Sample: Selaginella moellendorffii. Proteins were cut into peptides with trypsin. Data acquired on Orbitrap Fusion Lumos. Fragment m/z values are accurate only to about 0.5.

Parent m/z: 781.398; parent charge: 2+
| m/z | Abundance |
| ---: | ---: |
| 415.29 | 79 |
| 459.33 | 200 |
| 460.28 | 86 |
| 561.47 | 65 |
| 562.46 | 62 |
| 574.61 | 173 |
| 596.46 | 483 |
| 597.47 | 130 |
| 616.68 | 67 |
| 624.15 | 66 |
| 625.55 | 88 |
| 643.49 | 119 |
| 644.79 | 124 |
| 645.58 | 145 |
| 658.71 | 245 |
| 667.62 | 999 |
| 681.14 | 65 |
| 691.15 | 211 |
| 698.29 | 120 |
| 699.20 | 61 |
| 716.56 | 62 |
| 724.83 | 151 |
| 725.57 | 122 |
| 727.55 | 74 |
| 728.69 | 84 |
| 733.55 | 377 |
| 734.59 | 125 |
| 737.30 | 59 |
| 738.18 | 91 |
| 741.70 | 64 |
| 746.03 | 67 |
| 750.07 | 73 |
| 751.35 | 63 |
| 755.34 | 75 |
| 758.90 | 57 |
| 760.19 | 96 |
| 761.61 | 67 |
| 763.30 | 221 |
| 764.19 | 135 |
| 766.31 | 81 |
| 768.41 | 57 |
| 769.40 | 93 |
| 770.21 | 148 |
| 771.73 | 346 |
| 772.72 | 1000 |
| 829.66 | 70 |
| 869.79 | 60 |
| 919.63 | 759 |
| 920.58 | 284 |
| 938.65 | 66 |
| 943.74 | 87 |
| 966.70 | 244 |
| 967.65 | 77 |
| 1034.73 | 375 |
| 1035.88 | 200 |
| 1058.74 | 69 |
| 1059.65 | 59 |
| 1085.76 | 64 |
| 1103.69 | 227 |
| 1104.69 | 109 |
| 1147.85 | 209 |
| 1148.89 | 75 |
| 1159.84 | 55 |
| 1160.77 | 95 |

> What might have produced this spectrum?
1. IDSVLDWHHGNLR [high, 99%]

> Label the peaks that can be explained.
* 459.33 = y4
* 596.46 = y5
* 733.55 = y6
* 919.63 = y7
* 1034.73 = y8
* 1147.85 = y9
* 574.61 = y9²⁺
* 624.15 = y10²⁺
* 667.62 = y11²⁺
* 415.29 = b4
* 643.49 = b6
* 829.66 = b7
* 966.70 = b8
* 1103.69 = b9
* 1160.77 = b10
* 625.55 = b6-H2O
* 1085.76 = b9-H2O
* 938.65 = a8
* 772.72 = prec-H2O²⁺
* 597.47 = y5+i
* 734.59 = y6+i
* 920.58 = y7+i
* 967.65 = b8+i
* 1035.88 = y8+i
* 1104.69 = b9+i
* 1148.89 = y9+i

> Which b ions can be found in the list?
b4, b6, b7, b8, b9 and b10.

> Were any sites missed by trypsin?
The peptide contains none.

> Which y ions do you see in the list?
y4, y5, y6, y7, y8, y9, y10 and y11.

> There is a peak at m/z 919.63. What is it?
The peak at m/z 919.63 is the ion y7, which here means the last 7 residues (WHHGNLR), charge 1+.